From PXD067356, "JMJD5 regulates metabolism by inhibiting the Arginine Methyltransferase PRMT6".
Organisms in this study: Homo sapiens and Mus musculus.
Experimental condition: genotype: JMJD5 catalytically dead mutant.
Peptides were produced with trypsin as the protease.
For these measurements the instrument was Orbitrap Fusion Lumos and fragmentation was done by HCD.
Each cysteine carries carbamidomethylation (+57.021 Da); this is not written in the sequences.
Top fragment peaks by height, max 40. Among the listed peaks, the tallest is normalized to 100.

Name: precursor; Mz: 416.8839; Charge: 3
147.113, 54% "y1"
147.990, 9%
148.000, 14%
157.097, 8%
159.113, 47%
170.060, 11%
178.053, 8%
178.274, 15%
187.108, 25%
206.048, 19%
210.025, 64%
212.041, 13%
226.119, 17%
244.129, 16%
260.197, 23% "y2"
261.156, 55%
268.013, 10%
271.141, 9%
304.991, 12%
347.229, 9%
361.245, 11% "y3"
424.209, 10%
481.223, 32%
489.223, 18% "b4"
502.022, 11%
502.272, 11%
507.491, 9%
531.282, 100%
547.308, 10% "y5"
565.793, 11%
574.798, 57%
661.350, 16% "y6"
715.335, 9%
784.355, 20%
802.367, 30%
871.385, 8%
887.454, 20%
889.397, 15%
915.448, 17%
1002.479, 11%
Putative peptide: M[Oxidation]NRAVNGETLK
Conf.: 0.99
Chemical formula: C50H89N17O18S
Calculated monoisotopic mass: 1247.6292 Da
Precursor error: +0.5 ppm
Share of listed intensity explained: 15%
Bond coverage: 6 of 10
Protein: Centrosomal protein of 170 kDa (CEP170, Q5SW79)
Residues: 701-711
Order not shown by the fragments: M1-A4, G7-E8